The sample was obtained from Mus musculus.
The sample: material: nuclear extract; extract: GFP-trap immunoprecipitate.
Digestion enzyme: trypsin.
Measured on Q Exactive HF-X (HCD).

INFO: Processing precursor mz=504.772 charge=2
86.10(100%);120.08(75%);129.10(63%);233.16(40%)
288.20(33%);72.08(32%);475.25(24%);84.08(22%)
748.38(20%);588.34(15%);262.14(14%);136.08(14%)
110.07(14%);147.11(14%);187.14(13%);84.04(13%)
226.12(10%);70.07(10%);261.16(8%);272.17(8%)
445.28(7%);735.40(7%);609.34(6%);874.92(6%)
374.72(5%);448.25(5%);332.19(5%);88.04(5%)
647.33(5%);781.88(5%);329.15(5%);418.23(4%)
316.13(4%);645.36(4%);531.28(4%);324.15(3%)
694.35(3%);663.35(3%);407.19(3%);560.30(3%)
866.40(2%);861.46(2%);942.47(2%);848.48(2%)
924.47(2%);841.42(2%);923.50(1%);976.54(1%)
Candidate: FLTSDLGQK [99%]
Formula: C45H73N11O15 | Intensity explained: 59% | Bonds covered: 7 of 8 | Source protein: Small subunit processome component 20 homolog (Utp20, Q5XG71) | Location: 2520-2528
Peak annotations:
mz,ion
147.11,y1
332.19,y3
445.28,y4
560.30,y5
647.33,y6
748.38,y7
861.46,y8
261.16,b2
129.10,y1-H2O
233.16,a2
84.04,imm Q-NH3
84.08,imm K-NH3
86.10,imm L/I
88.04,imm D
120.08,imm F
Further peaks fit a co-eluting peptide: DKYKQIFLGGVDK (3+), giving y2 262.14, b3 407.19, y4 418.23, y5 475.25, y6 588.34, b5 663.35, y7 735.40, b7 923.50, y9 976.54